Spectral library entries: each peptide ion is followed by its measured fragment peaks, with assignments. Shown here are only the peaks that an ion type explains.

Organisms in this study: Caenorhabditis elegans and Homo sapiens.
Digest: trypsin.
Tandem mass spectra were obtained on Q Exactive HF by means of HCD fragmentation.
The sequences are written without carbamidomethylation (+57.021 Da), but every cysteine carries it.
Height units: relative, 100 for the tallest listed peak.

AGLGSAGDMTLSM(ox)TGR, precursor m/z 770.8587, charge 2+
129.066	29 b(2)
175.119	71 y(1)
228.135	25 internal GLG
232.140	31 y(2)
242.149	40 b(3)
258.144	36 internal LGS
333.187	37 y(3)
439.228	31 b(6)-H2O
480.223	21 y(4)
503.257	29 y(5)-CH4SO
567.252	100 y(5)
616.342	21 y(6)-CH4SO
680.333	47 y(6)
717.387	60 y(7)-CH4SO
781.386	83 y(7)
848.432	65 y(8)-CH4SO
912.423	47 y(8)
963.455	32 y(9)-CH4SO
1027.461	36 y(9)
1091.513	54 y(11)-CH4SO
1155.509	46 y(11)
1235.563	42 y(13)-CH4SO
1242.545	39 y(12)
1299.571	23 y(13)
Estimated confidence: 99%

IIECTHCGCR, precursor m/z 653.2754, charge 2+
110.071	20 imm(H)
175.118	35 y(1)
199.180	100 a(2)
227.175	33 b(2)
392.170	13 y(3)
552.200	35 y(4)
790.306	25 y(6)
950.339	21 y(7)
1079.379	44 y(8)
Estimated confidence: 99%

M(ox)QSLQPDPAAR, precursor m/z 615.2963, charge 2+
86.096	52 imm(L/I)
101.071	11 imm(Q)
175.118	12 y(1)
212.103	10 b(2)-CH4SO
226.119	9 internal QP
240.134	7 internal PAA
242.150	4 internal LQ
259.074	11 b(2)-NH3
276.101	30 b(2)
284.124	4 internal DPA
299.134	3 b(3)-CH4SO
345.121	9 b(3)-H2O
363.133	11 b(3)
397.219	4 y(4)-NH3
414.245	100 y(4)
458.205	7 b(4)-H2O
626.323	29 y(6)
737.363	5 y(7)-NH3
754.382	9 y(7)
867.468	6 y(8)
Estimated confidence: 99%

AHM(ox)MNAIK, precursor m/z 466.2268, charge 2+
84.081	67 imm(K-NH3)
86.096	100 imm(L/I)
87.055	12 imm(N)
110.071	76 imm(H)
129.102	71 y(1)-H2O
130.086	56 y(1)-NH3
147.112	82 y(1)
181.108	26 a(2)
209.103	58 b(2)
260.196	17 y(2)
464.161	5 internal M(ox)MNA
576.320	5 y(5)
601.218	6 b(5)
659.354	12 y(6)-CH4SO
672.266	10 b(6)
723.353	7 y(6)
Estimated confidence: 90%
Close rivals: AHMM(ox)NAIK [10%]